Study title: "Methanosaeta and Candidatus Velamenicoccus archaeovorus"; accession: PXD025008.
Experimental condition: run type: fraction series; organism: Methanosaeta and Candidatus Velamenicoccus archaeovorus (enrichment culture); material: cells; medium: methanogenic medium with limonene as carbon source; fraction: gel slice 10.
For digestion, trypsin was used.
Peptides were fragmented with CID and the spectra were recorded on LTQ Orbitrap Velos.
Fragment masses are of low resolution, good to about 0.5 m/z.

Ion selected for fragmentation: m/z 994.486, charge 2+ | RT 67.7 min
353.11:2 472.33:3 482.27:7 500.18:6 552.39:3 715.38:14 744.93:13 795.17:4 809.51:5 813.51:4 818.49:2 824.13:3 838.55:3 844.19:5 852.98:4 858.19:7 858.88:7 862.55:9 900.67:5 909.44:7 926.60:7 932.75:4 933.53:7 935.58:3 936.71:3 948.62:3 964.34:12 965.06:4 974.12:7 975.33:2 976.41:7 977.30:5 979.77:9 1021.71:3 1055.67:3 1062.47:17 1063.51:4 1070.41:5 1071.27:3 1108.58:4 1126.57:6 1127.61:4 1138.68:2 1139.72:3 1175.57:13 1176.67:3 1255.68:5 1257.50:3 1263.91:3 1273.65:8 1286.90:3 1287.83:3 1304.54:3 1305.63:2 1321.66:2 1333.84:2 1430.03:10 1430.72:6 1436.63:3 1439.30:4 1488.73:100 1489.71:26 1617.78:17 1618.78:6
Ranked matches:
- GITVEPSEIEAFYNQYK [99%]
Modified residues: none | Backbone bonds with an ion: 8 of 16 | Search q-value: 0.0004 | Order taken from the database: G1-V4, P6-E8, N14-K17
Fragment matches: 552.39 = y4, 715.38 = y5, 862.55 = y6, 933.53 = y7, 1062.47 = y8, 1175.57 = y9, 1488.73 = y12, 744.93 = y12(2+), 1617.78 = y13, 809.51 = y13(2+), 500.18 = b5, 813.51 = b8, 926.60 = b9, 1055.67 = b10, 1126.57 = b11, 1273.65 = b12, 1436.63 = b13, 482.27 = b5-H2O, 1108.58 = b11-H2O, 1255.68 = b12-H2O, 472.33 = a5, 1063.51 = y8+i, 1127.61 = b11+i, 1176.67 = y9+i, 1489.71 = y12+i, 1618.78 = y13+i